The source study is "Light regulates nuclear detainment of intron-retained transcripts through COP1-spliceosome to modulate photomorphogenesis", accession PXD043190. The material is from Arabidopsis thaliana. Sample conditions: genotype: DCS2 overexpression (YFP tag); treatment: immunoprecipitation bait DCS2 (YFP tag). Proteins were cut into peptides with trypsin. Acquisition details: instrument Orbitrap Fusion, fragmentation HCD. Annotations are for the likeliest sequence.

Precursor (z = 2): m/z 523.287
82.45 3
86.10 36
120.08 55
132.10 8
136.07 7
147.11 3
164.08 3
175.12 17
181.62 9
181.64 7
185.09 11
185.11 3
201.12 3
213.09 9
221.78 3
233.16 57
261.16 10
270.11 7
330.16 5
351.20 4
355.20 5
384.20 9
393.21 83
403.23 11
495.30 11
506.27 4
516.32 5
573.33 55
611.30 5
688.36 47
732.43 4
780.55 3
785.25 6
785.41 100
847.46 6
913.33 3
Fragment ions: y(1) 175.12 | y(3) 403.23 | y(4) 516.32 | y(5) 573.33 | y(6) 688.36 | y(7) 785.41 | y(7)(2+) 393.21 | b(2) 261.16 | y(7)-H2O(2+) 384.20 | a(2) 233.16 | PD-CO internal 185.09 | PD internal 213.09 | PDG internal 270.11 | PDGLLD internal 611.30 | imm L/I 86.10 | imm F 120.08
Sequences that fit:
1. FLPDGLLDR 99%
Modified residues: none
Theoretical neutral mass: 1044.5604 Da
Bonds covered: 6 of 8
Neutral mass: 1044.559 Da
Order not fixed by the main ion series: F1-L2, L7-D8